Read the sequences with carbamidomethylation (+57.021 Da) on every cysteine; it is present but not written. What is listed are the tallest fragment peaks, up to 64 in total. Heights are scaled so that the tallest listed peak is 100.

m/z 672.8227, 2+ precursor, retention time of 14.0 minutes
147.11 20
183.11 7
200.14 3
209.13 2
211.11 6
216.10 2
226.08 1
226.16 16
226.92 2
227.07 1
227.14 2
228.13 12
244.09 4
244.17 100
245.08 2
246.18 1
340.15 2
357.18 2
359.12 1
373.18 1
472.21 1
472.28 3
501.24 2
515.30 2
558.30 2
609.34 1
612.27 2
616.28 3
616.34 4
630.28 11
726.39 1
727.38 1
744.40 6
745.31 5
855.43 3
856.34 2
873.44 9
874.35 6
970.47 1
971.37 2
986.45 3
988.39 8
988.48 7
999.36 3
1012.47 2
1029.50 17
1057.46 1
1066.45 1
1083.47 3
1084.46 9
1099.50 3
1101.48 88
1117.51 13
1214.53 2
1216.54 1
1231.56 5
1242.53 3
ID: LNEDEQTRDPK [very high, 99%]
Modified residues: none | Theoretical neutral mass: 1343.6317 Da | Explained intensity: 80% | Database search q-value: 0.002 | Order taken from the database: none
Explained peaks:
  147.11 y1
  244.17 y2
  515.30 y4
  616.34 y5
  744.40 y6
  873.44 y7
  988.48 y8
  1117.51 y9
  1231.56 y10
  616.28 y10(2+)
  228.13 b2
  357.18 b3
  472.21 b4
  986.45 b8
  1101.48 b9
  226.16 y2-H2O
  227.14 y2-NH3
  726.39 y6-H2O
  727.38 y6-NH3
  855.43 y7-H2O
  1099.50 y9-H2O
  1214.53 y10-NH3
  211.11 b2-NH3
  340.15 b3-NH3
  1083.47 b9-H2O
  1084.46 b9-NH3
  200.14 a2
  216.10 int. NE-CO
  226.08 int. NE-H2O
  227.07 int. ED-H2O
  244.09 int. NE
  245.08 int. ED
  359.12 int. NED
  373.18 int. TRD
  501.24 int. QTRD

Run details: The protease used was trypsin. The measurements used Orbitrap Exploris 480 as the mass spectrometer and HCD for fragmentation.